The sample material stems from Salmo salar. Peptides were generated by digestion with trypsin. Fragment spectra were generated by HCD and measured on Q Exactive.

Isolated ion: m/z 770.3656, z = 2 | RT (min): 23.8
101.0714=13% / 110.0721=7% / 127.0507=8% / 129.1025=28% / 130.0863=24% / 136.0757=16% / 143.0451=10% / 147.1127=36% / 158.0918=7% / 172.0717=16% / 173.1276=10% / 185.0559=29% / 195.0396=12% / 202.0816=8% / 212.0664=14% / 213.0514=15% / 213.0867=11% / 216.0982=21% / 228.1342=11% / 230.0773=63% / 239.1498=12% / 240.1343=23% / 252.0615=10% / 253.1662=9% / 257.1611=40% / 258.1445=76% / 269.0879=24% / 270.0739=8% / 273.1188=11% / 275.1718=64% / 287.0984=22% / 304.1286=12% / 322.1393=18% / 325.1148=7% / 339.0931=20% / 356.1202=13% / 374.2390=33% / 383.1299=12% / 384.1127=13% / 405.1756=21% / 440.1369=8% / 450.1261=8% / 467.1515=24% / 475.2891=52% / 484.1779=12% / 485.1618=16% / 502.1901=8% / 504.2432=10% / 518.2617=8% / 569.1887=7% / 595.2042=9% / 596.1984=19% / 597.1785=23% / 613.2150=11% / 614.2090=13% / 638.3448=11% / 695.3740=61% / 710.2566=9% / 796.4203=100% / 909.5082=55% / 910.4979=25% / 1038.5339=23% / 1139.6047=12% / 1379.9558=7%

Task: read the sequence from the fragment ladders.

Given a precursor m/z of 770.3656 and a charge of 2+, the neutral mass equals 1538.717 Da.

For the y series, read from the C-terminus and start from water plus a proton (19.018):
y1 147.1127: +128.0949 = K
y2 275.1718: +128.0591 = Q
y3 374.2390: +99.0672 = V
y4 475.2891: +101.0501 = T
y5 638.3448: +163.0557 = Y
y6 695.3740: +57.0292 = G
y7 796.4203: +101.0463 = T
y8 909.5082: +113.0879 = L/I
y9 1038.5339: +129.0257 = E
From the final y ion to the whole peptide (MH+): 501.19 = an unresolved gap

b ladder, read from the N-terminal end, beginning with a proton (1.007):
b2 230.0773: +229.0700 = possibly D + N (order not shown)
b3 287.0984: +57.0211 = G
b5 502.1901: +215.0917 = possibly N + T, or Q + S (order not shown)

Combined: <229.0700>G<215.0917>ELTGYTVQK. These steps give only the mass of each gap. Mass does not tell L from I, so L stands for either.

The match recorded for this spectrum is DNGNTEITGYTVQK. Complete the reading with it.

229.0700: DN, 229.070 by calculation
215.0917: NT, 215.091 by calculation
Its calculated mass is 1538.721 Da, and the precursor gives 1538.717.

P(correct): 0.99
Labelled peaks:
| m/z | ion |
|---|---|
| 101.0714 | imm(Q) |
| 129.1025 | y(1)-H2O+ |
| 130.0863 | y(1)-NH3+ |
| 136.0757 | imm(Y) |
| 147.1127 | y(1)+ |
| 172.0717 | internal-NG |
| 202.0816 | a(2)+ |
| 212.0664 | b(2)-H2O+ |
| 213.0514 | b(2)-NH3+ |
| 216.0982 | internal-NT |
| 228.1342 | internal-VQ |
| 230.0773 | b(2)+ |
| 257.1611 | y(2)-H2O+ |
| 258.1445 | y(2)-NH3+ |
| 269.0879 | b(3)-H2O+ |
| 270.0739 | b(3)-NH3+ |
| 273.1188 | internal-GNT |
| 275.1718 | y(2)+ |
| 287.0984 | b(3)+ |
| 304.1286 | internal-TGY-H2O |
| 322.1393 | internal-TGY |
| 374.2390 | y(3)+ |
| 383.1299 | b(4)-H2O+ |
| 384.1127 | b(4)-NH3+ |
| 475.2891 | y(4)+ |
| 484.1779 | b(5)-H2O+ |
| 485.1618 | b(5)-NH3+ |
| 502.1901 | b(5)+ |
| 613.2150 | b(6)-H2O+ |
| 614.2090 | b(6)-NH3+ |
| 638.3448 | y(5)+ |
| 695.3740 | y(6)+ |
| 796.4203 | y(7)+ |
| 909.5082 | y(8)+ |
| 1038.5339 | y(9)+ |
| 1139.6047 | y(10)+ |